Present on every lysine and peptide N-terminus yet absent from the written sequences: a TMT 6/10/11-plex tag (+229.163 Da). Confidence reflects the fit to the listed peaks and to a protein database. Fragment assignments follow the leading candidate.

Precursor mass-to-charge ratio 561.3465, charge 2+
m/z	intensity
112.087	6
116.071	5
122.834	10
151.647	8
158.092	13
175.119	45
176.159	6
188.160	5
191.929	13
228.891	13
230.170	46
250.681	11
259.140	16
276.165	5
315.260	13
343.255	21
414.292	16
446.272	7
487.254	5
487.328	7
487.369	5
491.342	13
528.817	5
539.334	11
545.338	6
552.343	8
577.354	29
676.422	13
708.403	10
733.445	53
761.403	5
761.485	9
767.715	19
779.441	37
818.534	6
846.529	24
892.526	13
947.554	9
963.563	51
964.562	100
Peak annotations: y1+ +R = 175.119, y2+ +T = 276.165, y4+ +GI = 446.272, y5+ +V = 545.338, y6+ +Y = 708.403, y7+ +A = 779.441, b1+ +L = 343.255, b2+ +A = 414.292, b3+ +Y = 577.354, b4+ +V = 676.422, b5+ +G = 733.445, b6+ +I = 846.529, y1-NH3+ = 158.092, y2-NH3+ = 259.140, a1+ = 315.260, a6+ = 818.534, precursor-H2O++ = 552.343, Imm-R-NH3 = 112.087, cleaved tag = 230.170
Rank 1: LAYVGITR (very high)
Calculated monoisotopic mass: 1120.6807 Da; Error: -2.0 ppm; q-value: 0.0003; Residues whose order the peaks leave open: none

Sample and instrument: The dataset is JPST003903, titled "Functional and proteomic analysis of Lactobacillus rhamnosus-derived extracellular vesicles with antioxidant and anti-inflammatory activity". Biological source: Lacticaseibacillus rhamnosus. Sample details: strain: BS-Pro-8 (KCTC 15876BP); material: bacterial vesicles (extracellular vesicles and cell-derived vesicles, pooled); method: TMT 6-plex, nano-LC C18, Orbitrap Exploris 480; tmt channels: extracellular vesicles and cell-derived vesicles. Cleaved with trypsin. Fragmentation used: HCD.